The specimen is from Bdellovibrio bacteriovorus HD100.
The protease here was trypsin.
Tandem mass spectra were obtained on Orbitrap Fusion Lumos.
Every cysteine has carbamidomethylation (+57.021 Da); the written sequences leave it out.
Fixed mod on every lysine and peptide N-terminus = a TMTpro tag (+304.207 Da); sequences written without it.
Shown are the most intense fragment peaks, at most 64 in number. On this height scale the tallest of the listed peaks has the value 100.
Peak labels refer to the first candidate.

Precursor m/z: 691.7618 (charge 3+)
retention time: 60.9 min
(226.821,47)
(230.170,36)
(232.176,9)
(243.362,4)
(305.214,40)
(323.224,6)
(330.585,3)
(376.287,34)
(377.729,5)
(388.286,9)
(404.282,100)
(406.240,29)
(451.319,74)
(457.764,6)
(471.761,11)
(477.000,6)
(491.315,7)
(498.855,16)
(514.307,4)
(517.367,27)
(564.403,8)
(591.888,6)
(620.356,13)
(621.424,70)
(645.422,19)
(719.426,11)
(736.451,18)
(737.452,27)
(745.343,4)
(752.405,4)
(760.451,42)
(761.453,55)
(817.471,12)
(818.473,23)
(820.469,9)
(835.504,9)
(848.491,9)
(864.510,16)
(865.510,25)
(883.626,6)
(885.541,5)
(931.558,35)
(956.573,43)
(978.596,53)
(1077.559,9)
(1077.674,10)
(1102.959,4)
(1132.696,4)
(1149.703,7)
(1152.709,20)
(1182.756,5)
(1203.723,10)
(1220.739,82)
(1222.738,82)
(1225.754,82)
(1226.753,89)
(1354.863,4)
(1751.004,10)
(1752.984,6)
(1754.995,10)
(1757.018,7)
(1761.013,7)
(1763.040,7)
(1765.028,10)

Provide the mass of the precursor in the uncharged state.
A neutral mass of 2072.264 Da follows from (m/z − 1.00728) × 3.

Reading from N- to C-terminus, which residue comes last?
K (lysine).

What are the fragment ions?
y1 +K (451.319); y2 +K (883.626); y3^2 +L (498.855); y5 +AD (1182.756); y5^2 (591.888); y7 +TA (1354.863); y10^2 +SEV (835.504); b1 +V (404.282); b2 +S (491.315); b3 +E (620.356); b4 +V (719.426); b5 +T (820.469); b8 +AAD (1077.559); a1 (376.287); intact tag (305.214)

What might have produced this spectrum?
VSEVTAADLKK
Conf.: high

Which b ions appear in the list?
b1, b2, b3, b4, b5 and b8.

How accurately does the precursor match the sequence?
The calculated m/z comes out at 691.7627, for an error of -1.3 ppm.

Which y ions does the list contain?
y1, y2, y3, y5, y7 and y10.

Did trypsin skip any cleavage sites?
The number of missed sites is 1: after K10.